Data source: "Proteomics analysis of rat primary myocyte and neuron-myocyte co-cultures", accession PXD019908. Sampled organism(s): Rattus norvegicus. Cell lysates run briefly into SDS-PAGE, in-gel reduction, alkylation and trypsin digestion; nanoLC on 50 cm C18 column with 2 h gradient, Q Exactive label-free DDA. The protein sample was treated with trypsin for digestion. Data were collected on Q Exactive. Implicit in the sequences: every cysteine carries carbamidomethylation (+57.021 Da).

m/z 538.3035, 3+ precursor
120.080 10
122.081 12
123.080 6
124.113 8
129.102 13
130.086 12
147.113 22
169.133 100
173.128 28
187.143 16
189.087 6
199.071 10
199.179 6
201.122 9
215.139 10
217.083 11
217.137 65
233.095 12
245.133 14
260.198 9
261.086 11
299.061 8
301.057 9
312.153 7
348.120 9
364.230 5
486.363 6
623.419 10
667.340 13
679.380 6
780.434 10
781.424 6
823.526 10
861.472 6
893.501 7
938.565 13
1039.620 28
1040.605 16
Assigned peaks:
- a2, 217.137
- y9, 1039.620
- y1, 147.113
- y3++, 187.143
- b2, 245.133
- y1-H2O, 129.102
- y8, 938.565
- y1-NH3, 130.086
- y7, 823.526
- y5, 623.419
- y2, 260.198
- internal-MES, 348.120
- y4, 486.363
- internal-LHL, 364.230
Sequence: LMESITDSLHLLIK - 99%
Mods: none | Molecular formula: C72H125N17O22S | Theoretical neutral mass: 1611.8906 Da | Error: -1.2 ppm | Explained intensity: 41% | Cleavages seen: 9 of 13 | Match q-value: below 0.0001 | Measured neutral mass: 1611.889 Da | Residues whose order the peaks leave open: L1-M2, E3-I5, S8-L9